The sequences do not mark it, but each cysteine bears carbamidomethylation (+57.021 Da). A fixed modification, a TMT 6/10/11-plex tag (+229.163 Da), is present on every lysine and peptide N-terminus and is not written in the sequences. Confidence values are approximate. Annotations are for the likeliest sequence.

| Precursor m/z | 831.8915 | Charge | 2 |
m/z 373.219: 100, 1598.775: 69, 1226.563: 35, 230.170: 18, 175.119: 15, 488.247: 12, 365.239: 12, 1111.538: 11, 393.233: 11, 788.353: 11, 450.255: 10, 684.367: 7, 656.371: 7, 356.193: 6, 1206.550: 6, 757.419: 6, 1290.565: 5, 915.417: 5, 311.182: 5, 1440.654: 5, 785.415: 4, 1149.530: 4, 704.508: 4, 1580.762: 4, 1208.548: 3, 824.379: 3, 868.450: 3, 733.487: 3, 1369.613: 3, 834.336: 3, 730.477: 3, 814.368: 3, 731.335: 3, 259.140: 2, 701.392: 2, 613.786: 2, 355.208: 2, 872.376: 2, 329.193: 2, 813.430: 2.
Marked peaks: y1 +R at 175.119; y3 +PT at 373.219; y4 +D at 488.247; y7 +AGD at 731.335; b1 +Y at 393.233; b2 +G at 450.255; b4 +PH at 684.367; b5 +T at 785.415; b10 at 1290.565; y2-NH3 at 259.140; y3-H2O at 355.208; y3-NH3 at 356.193; y8-CH4SO at 814.368; y9-CH4SO at 915.417; y11-CH4SO at 1149.530; y12-CH4SO at 1206.550; b6-CH4SO at 868.450; b9-CH4SO at 1111.538; b10-CH4SO at 1226.563; b11-H2O at 1369.613; a1 at 365.239; a4 at 656.371; a5 at 757.419; whole tag at 230.170
Proposed peptides:
- YGPHTM[+15.9949]AGDDPTR, probability 99%
Chemical formula: C67[13C]4H108N19[15N]O24S | Calculated monoisotopic mass: 1661.7671 Da | Mass error: +0.8 ppm | Matched intensity: 70% | Bond coverage: 8 of 12 | Protein: Pyruvate dehydrogenase E1 component subunit alpha (pdhA, P60089) | Measured neutral mass: 1661.768 Da | Residues the ladder does not order: P3-H4, A7-D9, P11-T12

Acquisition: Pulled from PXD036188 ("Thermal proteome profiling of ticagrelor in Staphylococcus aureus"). Organism: Staphylococcus aureus. Recorded for this sample: tmt mix: ticagrelor doses and temperatures (2D thermal proteome profiling). Digestion of the proteins employed trypsin. MS instrument: Q Exactive.